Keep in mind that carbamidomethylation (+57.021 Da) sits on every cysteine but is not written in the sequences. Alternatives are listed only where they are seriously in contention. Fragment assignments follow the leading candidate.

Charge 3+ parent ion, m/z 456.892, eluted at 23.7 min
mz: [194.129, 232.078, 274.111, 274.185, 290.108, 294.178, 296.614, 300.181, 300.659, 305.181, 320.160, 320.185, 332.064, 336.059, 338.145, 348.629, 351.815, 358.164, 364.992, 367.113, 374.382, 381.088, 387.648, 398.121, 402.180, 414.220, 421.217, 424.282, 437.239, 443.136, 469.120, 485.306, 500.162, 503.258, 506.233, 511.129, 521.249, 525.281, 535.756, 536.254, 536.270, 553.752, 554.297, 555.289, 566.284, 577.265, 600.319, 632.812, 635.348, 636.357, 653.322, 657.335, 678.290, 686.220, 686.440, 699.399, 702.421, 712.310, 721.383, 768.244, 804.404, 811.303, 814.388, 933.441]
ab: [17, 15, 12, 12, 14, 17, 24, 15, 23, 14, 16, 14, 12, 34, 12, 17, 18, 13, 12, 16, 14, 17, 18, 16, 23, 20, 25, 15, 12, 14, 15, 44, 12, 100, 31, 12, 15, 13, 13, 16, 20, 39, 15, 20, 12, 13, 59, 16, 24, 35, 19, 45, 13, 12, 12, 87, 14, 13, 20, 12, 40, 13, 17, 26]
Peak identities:
503.258  y4
600.319  y5
657.335  y6
804.404  y7
933.441  y8
300.659  y5 2+
536.254  y9 2+ isotope
320.160  y6-H2O 2+
535.756  y9 2+
274.185  y2
338.145  int(AHE)
Putative peptide: NLAHEFGPDNVR [very high, 99%]
Mods: none | Molecular formula: C59H89N19O19 | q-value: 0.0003 | Precursor neutral mass: 1367.654 Da | Residues the ladder does not order: N1-A3, D9-N10, V11-R12

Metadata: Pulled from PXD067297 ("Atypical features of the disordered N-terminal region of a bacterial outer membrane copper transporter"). Sample from Caulobacter vibrioides NA1000. The sample: strain: NA1000; medium: PYE. Proteins were proteolysed with trypsin. Note that the instrument was timsTOF Pro.